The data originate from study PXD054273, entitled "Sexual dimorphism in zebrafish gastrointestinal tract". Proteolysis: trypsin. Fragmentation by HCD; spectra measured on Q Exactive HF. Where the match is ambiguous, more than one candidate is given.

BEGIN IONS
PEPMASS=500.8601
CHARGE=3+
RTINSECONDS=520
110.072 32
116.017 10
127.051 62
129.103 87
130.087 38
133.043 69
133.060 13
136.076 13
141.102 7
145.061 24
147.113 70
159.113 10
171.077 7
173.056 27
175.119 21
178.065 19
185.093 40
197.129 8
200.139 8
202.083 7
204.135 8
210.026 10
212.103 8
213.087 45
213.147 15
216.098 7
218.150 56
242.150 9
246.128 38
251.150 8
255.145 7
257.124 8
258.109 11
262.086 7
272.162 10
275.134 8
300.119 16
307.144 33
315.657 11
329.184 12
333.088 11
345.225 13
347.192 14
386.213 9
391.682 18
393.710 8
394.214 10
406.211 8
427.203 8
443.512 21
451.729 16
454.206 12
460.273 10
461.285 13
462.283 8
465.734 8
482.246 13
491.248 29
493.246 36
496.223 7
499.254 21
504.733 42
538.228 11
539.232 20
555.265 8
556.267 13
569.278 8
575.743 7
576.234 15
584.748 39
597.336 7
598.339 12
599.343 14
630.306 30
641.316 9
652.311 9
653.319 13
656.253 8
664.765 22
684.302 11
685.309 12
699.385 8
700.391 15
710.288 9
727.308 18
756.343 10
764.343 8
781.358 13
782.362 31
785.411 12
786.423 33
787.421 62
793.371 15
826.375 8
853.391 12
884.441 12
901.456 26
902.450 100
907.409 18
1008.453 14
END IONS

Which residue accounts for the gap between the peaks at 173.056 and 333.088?
Taking the difference yields 160.032, in agreement with cysteine (C) with carbamidomethylation, residue mass 160.031.

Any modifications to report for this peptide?
Yes, this peptide has carbamidomethylation on C3, carbamidomethylation on C4 and carbamidomethylation on C11.

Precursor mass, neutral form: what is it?
The value is 1499.558 Da, the product of (m/z − 1.00728) and 3.

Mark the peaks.
147.11 → y1 +K
307.14 → y2 +C(cam)
406.21 → y3 +V
493.25 → y4 +S
630.31 → y5 +H
315.66 → y5^2
793.37 → y6 +Y
907.41 → y7 +N
454.21 → y7^2
1008.45 → y8 +T
504.73 → y8^2
584.75 → y9^2 +C(cam)
664.77 → y10^2 +C(cam)
443.51 → y10^3
173.06 → b2 +GD
333.09 → b3 +C(cam)
129.10 → y1-H2O
130.09 → y1-NH3
496.22 → y8-NH3^2
575.74 → y9-H2O^2
576.23 → y9-NH3^2
656.25 → y10-NH3^2
145.06 → a2
110.07 → imm. H
133.04 → imm. C(cam)
136.08 → imm. Y

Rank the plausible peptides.
GDC(cam)C(cam)TNYHSVC(cam)K, almost certain, 99%